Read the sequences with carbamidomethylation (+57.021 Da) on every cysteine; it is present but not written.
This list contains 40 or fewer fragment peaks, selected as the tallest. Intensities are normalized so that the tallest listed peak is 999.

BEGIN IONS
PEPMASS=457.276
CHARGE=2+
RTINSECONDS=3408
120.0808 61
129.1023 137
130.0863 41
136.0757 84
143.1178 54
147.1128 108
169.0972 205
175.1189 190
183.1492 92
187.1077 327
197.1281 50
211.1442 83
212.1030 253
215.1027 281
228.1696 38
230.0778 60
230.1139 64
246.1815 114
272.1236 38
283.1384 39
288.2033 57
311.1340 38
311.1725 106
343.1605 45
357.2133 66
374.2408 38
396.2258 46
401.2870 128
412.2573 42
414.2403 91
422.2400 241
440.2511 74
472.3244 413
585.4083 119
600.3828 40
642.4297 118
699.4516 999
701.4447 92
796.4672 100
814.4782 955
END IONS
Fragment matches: [(175.1189, "y1"), (288.2033, "y2"), (401.2870, "y3"), (472.3244, "y4"), (585.4083, "y5"), (642.4297, "y6"), (699.4516, "y7"), (814.4782, "y8"), (215.1027, "b2"), (272.1236, "b3"), (796.4672, "y8-H2O"), (311.1340, "b4-H2O"), (187.1077, "a2"), (230.0778, "internal DGG"), (343.1605, "internal DGGL")]
Ranking:
#1 VDGGLALLR	99%
PTMs: none | Chemical formula: C40H72N12O12 | Calculated mass: 912.5393 Da | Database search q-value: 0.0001 | From protein: Ig-like domain-containing protein (LOC127363025, A0A8C4GG68) | Organism: Dicentrarchus labrax | Measured neutral mass: 912.537 Da | Order not fixed by the main ion series: none

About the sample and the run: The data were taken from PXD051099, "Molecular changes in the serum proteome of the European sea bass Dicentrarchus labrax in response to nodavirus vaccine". Sample: Dicentrarchus labrax. Recorded for this sample: material: blood serum. The proteins had been digested by trypsin. MS/MS acquired on Orbitrap Exploris 480.